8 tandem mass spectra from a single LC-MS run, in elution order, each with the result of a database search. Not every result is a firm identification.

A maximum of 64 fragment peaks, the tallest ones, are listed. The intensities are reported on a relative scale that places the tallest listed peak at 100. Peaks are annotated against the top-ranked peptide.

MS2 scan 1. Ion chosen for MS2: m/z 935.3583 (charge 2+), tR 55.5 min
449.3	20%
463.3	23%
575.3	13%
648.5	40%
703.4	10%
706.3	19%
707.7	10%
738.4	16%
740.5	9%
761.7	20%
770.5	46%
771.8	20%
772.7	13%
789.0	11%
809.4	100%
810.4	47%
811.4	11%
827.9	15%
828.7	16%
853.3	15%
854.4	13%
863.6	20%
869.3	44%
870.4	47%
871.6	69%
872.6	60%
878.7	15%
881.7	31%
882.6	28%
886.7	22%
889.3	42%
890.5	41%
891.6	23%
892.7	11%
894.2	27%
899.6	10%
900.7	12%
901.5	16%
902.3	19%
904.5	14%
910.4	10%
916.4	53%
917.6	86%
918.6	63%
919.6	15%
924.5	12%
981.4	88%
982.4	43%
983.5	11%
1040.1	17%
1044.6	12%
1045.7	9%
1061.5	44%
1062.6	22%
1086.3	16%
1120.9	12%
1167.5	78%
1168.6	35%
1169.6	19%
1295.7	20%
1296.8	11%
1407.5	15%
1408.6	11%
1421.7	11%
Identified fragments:
y_3 +NC[Carbamidomethyl]R 449.3
y_5 +C[Carbamidomethyl]D[Methyl] 738.4
y_6 +A 809.4
y_7 +D 924.5
y_8 +G 981.4
y_9 +W 1167.5
y_10 +K 1295.7
y_10²⁺ 648.5
y_12²⁺ +ED 770.5
y_13²⁺ +D 827.9
y_14²⁺ +T 878.7
b_5 575.3
b_6 +K 703.4
b_7 +W 889.3
b_9 +GD 1061.5
b_12 +AC[Carbamidomethyl]D[Methyl] 1421.7
y_6 M+1 810.4
y_8 M+1 982.4
b_9 M+1 1062.6
y_9 M+1 1168.6
y_10 M+1 1296.8
First choice: NTDEDKWGDAC[Carbamidomethyl]D[Methyl]NC[Carbamidomethyl]R
P(correct): 60%
Alternative assignments: NTDEDKWGDAC[Carbamidomethyl]DNC[Carbamidomethyl]R[Methyl] (confidence 30%)
Protein's organism: Homo sapiens | Neutral mass: 1868.702 Da

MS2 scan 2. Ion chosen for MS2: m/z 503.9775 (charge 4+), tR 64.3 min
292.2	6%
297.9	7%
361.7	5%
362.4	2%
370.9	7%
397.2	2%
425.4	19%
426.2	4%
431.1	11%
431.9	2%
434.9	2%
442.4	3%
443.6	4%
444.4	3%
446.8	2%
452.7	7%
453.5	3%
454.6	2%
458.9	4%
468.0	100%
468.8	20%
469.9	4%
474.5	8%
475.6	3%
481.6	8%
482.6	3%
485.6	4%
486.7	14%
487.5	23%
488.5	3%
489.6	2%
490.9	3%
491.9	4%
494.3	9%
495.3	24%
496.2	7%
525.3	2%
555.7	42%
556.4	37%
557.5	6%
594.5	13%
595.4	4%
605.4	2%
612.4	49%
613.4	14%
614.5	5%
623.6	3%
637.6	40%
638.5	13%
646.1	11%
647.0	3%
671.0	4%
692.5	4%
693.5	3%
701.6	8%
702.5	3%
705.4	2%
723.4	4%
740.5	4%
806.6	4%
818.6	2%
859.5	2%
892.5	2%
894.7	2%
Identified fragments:
y_6 612.4
y_7 +Q 740.5
b_10²⁺ 555.7
b_11²⁺ +Y 637.6
b_12²⁺ +Q 701.6
b_12³⁺ 468.0
y_6 M+1 613.4
First choice: C[Carbamidomethyl]HAGHLN[Deamidated]GVYYQGGTYSK
P(correct): 60%
Alternative assignments: another sequence or form (confidence 40%)
Neutral mass: 2011.881 Da

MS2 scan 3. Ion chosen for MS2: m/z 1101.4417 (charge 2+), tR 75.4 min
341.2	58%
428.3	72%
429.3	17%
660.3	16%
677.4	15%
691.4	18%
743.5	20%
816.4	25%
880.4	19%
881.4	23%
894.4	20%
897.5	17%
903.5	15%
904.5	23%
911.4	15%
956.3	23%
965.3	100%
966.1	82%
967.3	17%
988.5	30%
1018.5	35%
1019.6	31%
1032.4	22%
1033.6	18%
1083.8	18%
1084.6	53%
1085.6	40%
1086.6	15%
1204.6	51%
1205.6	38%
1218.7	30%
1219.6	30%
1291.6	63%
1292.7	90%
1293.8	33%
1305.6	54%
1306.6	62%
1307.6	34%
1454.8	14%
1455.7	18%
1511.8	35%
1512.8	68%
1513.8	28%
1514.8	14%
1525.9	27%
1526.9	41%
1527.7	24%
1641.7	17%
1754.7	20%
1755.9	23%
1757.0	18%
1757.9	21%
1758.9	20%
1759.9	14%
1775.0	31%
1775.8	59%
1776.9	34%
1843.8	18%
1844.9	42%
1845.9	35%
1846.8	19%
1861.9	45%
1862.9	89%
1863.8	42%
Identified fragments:
y_3 +PPK 341.2
y_4 +S 428.3
y_7 +SEV 743.5
y_8 +C[Carbamidomethyl] 903.5
y_9 +D 1018.5
y_11 +GE 1204.6
y_12 +S 1291.6
y_13 +Y 1454.8
y_14 +G 1511.8
y_17²⁺ +C[Carbamidomethyl]NE[Methyl] 965.3
b_5 691.4
b_7 +GY 911.4
b_16 1861.9
b_7-NH3 894.4
b_16-H2O 1843.8
y_4 M+1 429.3
y_11 M+1 1205.6
First choice: C[Carbamidomethyl]IC[Carbamidomethyl]NE[Methyl]GYSGEDC[Carbamidomethyl]SEVSPPK
P(correct): 60%
Alternative assignments: C[Carbamidomethyl]IC[Carbamidomethyl]NEGYSGE[Methyl]DC[Carbamidomethyl]SEVSPPK (confidence 15%); C[Carbamidomethyl]IC[Carbamidomethyl]NEGYSGED[Methyl]C[Carbamidomethyl]SEVSPPK (confidence 10%); another sequence or form (confidence 15%)
Protein's organism: Homo sapiens | Neutral mass: 2200.869 Da

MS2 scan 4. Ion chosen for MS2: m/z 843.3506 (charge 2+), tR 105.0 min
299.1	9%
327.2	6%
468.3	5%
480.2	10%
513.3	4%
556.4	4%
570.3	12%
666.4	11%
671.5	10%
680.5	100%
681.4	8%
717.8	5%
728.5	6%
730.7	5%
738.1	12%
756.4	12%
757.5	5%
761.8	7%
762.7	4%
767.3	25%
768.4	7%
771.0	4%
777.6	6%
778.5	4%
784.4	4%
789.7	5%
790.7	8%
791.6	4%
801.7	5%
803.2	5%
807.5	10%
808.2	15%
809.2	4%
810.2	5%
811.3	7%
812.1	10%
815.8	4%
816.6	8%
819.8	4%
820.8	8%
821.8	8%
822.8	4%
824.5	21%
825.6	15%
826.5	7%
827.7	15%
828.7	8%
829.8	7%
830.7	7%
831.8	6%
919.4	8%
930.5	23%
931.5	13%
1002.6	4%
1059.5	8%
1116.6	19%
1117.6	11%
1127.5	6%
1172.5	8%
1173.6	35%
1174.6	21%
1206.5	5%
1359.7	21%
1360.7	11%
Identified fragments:
y_4 480.2
y_5 +W 666.4
y_6 +T 767.3
y_7 +Y 930.5
y_8 +Q[Deamidated] 1059.5
y_9 +G 1116.6
y_10 +G 1173.6
y_11 +W 1359.7
y_11²⁺ 680.5
b_2 +YY 327.2
b_3 +W 513.3
b_4 +G 570.3
b_6 +GQ[Deamidated] 756.4
b_7 +Y 919.4
b_9 +TW 1206.5
y_11-H2O²⁺ 671.5
a_2 299.1
b_6 M+1 757.5
y_6 M+1 768.4
y_7 M+1 931.5
y_9 M+1 1117.6
y_10 M+1 1174.6
y_11 M+1 1360.7
First choice: YYWGGQ[Deamidated]YTWDM[Oxidation]AK
P(correct): 98%
Protein's organism: Homo sapiens | Neutral mass: 1684.687 Da | Residues whose order the peaks leave open: D10-K13

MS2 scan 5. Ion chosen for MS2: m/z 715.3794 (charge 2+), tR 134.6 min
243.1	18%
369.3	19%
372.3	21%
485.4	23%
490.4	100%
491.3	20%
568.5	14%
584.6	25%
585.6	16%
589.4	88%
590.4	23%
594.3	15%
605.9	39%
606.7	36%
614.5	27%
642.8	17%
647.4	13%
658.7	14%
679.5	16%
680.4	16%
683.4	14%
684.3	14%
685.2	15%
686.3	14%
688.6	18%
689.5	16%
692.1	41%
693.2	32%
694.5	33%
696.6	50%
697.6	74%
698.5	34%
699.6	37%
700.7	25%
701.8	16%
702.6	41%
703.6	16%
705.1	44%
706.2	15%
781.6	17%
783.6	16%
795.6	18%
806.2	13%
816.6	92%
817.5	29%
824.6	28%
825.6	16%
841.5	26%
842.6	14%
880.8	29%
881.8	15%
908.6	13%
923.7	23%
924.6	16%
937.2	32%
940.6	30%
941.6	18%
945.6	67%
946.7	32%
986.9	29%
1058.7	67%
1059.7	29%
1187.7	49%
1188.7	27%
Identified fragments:
y_4 490.4
y_5 +V 589.4
y_6 +L 702.6
y_7 +N 816.6
y_8 +E 945.6
y_9 +L 1058.7
y_10 +E 1187.7
b_2 +LE 243.1
b_3 +E 372.3
b_4 +L 485.4
b_5 +E 614.5
b_7 +NL 841.5
b_8 +V 940.6
b_8-NH3 923.7
y_4 M+1 491.3
y_5 M+1 590.4
y_6 M+1 703.6
y_7 M+1 817.5
b_7 M+1 842.6
b_8-NH3 M+1 924.6
b_8 M+1 941.6
y_8 M+1 946.7
y_9 M+1 1059.7
y_10 M+1 1188.7
First choice: LEELENLVS[Formyl]SLR
P(correct): 45%
Alternative assignments: LEELENLVSS[Formyl]LR (confidence 45%)
Protein's organism: Homo sapiens | Neutral mass: 1428.744 Da

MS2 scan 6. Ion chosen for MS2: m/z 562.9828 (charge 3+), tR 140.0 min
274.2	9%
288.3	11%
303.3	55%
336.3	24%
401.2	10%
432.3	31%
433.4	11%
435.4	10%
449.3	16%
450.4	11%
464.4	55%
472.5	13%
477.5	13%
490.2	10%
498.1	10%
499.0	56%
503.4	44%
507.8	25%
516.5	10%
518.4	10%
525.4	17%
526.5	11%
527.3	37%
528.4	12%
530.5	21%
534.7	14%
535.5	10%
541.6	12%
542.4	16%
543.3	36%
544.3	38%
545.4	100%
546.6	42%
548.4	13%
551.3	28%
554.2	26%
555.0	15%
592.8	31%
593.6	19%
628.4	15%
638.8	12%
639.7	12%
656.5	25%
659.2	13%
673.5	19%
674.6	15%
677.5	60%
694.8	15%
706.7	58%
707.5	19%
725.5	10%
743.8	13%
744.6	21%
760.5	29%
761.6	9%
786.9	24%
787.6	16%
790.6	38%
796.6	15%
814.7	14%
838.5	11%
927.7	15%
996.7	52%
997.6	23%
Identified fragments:
y_2 +QR 303.3
y_3 +E 432.3
y_4 +A 503.4
y_6 +LG 673.5
y_7 +S 760.5
y_10²⁺ +SAL 516.5
y_13²⁺ +TAL 659.2
y_14²⁺ +A 694.8
y_16²⁺ +SV 787.6
b_6 543.3
b_7 +L 656.5
b_10 +SAL 927.7
b_10²⁺ 464.4
b_13²⁺ +SLG 592.8
b_6-H2O 525.4
b_8-H2O 725.5
b_9-H2O 796.6
b_11-H2O²⁺ 499.0
y_3 M+1 433.4
y_7 M+1 761.6
First choice: LSVATALSALSLGAEQR
P(correct): 99%
Neutral mass: 1685.927 Da | Residues whose order the peaks leave open: S2-V3, T5-A6, S8-L10, L12-G13, Q16-R17

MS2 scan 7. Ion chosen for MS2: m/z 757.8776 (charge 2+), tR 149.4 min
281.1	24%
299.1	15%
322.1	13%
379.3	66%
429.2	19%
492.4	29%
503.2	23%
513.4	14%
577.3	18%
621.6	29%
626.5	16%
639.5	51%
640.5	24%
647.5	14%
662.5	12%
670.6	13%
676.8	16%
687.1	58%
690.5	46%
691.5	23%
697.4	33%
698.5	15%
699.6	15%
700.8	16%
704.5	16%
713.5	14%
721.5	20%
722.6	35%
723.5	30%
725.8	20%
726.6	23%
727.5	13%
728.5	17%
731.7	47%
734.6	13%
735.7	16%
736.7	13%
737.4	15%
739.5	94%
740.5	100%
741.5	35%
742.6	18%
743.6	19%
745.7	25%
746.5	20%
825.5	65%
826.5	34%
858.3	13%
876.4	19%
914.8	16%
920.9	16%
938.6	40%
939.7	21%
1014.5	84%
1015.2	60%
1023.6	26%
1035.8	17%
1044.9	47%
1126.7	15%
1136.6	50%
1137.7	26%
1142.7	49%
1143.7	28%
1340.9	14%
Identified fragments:
y_3 +GFR 379.3
y_4 +L 492.4
y_5 +F 639.5
y_7 +AN[Deamidated] 825.5
y_8 +L 938.6
y_10 +GM[Oxidation] 1142.7
y_12²⁺ +MV 687.1
y_13²⁺ +A 722.6
b_6 577.3
b_7 +L 690.5
b_9 +AN[Deamidated] 876.4
b_10 +F 1023.6
b_11 +L 1136.6
y_5 M+1 640.5
b_7 M+1 691.5
y_7 M+1 826.5
y_8 M+1 939.7
b_11 M+1 1137.7
y_10 M+1 1143.7
First choice: AAMVGM[Oxidation]LAN[Deamidated]FLGFR
P(correct): 80%
Alternative assignments: AAM[Oxidation]VGMLAN[Deamidated]FLGFR (confidence 15%)
Protein's organism: Homo sapiens | Neutral mass: 1513.741 Da

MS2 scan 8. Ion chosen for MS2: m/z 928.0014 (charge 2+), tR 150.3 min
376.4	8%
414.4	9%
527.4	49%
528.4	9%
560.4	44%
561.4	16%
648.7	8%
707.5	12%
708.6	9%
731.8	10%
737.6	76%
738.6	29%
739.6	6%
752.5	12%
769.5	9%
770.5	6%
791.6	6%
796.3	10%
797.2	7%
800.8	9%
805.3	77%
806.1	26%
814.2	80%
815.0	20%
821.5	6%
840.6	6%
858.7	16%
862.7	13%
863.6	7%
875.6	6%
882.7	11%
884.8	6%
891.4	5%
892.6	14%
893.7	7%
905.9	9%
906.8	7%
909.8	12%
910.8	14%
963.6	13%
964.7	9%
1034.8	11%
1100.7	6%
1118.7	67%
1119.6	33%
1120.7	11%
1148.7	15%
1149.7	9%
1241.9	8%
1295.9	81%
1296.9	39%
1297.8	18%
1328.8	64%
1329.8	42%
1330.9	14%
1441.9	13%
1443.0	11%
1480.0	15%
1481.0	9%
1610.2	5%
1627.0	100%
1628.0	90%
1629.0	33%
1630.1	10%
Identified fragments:
y_3 +FPL 376.4
y_5 +PS 560.4
y_6 +F 707.5
y_7 +N 821.5
y_8 +A 892.6
y_10 +PE 1118.7
y_12 +PL 1328.8
y_13 +L 1441.9
b_4 414.4
b_5 +L 527.4
b_7 +PL 737.6
b_9 +PE 963.6
b_10 +A 1034.8
b_11 +N 1148.7
b_12 +F 1295.9
b_12²⁺ 648.7
b_14 +PS 1480.0
b_15 +F 1627.0
b_15²⁺ 814.2
b_16²⁺ +P 862.7
y_8-NH3 875.6
y_10-H2O 1100.7
b_5 M+1 528.4
y_5 M+1 561.4
b_7 M+1 738.6
y_8 M+1 893.7
b_9 M+1 964.7
y_10 M+1 1119.6
b_11 M+1 1149.7
b_12 M+1 1296.9
y_12 M+1 1329.8
y_13 M+1 1443.0
b_14 M+1 1481.0
b_15 M+1 1628.0
First choice: KGEVLPLPEANFPSFPL
P(correct): 99%
Protein's organism: Homo sapiens | Neutral mass: 1853.988 Da | Residues whose order the peaks leave open: K1-V4, P6-L7, P8-E9, P13-S14

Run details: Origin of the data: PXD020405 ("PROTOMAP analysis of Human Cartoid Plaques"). Sample origin: Homo sapiens. 100 µg protein extract separated on 10% SDS-PAGE; each lane cut into 22 bands, in-gel trypsin digestion; label-free LC-MS/MS on LTQ or LTQ Orbitrap Velos. Sample details: material: carotid atherosclerotic plaque tissue; clinical group: carotid atherosclerosis; method: SDS-PAGE in-gel tryptic digest, label-free LC-MS/MS; fraction: gel band 1. The digestion used trypsin. Dissociation method: CID. Expect fragment mass errors of up to 0.5 m/z.